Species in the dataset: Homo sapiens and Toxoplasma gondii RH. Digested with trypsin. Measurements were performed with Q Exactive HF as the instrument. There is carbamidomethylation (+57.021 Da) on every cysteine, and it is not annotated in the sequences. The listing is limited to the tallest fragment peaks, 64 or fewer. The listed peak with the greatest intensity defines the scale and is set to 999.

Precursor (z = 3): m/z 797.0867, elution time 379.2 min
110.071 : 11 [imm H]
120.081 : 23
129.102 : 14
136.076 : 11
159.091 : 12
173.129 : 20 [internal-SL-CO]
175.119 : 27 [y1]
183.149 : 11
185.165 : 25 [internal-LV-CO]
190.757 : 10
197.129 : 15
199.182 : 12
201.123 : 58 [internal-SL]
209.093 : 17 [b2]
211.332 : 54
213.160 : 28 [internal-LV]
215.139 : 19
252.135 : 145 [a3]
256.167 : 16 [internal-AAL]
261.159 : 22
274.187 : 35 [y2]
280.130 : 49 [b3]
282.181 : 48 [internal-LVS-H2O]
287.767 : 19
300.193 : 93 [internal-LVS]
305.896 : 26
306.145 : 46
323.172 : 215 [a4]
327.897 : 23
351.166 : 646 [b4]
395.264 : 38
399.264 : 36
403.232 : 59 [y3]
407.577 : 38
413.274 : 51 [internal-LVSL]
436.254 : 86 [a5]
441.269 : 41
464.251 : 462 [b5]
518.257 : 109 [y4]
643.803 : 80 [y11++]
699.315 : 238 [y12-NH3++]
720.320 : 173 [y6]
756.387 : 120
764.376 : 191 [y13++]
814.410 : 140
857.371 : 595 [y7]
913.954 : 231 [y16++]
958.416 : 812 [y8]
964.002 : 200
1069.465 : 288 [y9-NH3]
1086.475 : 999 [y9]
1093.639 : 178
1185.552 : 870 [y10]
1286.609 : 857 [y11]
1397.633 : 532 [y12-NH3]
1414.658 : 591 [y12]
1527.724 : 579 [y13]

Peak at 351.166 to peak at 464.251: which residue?
That is a gap of 113.085, so it matches leucine or isoleucine (L/I) (residue mass 113.084).

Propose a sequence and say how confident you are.
1. [-17.0265]-QPAALVSLVLQTVQTHSDDEVR: 99%

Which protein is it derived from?
HEAT repeat-containing protein (BN1205_026320, B6KJ39, Toxoplasma gondii), residues 35 to 56.

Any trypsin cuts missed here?
Missed sites: 0.

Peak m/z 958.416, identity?
The identity of the m/z 958.416 peak is y8: the last 8 residues (THSDDEVR), charge 1+.

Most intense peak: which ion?
The ion y9 accounts for m/z 1086.475: the last 9 residues (QTHSDDEVR), charge 1+.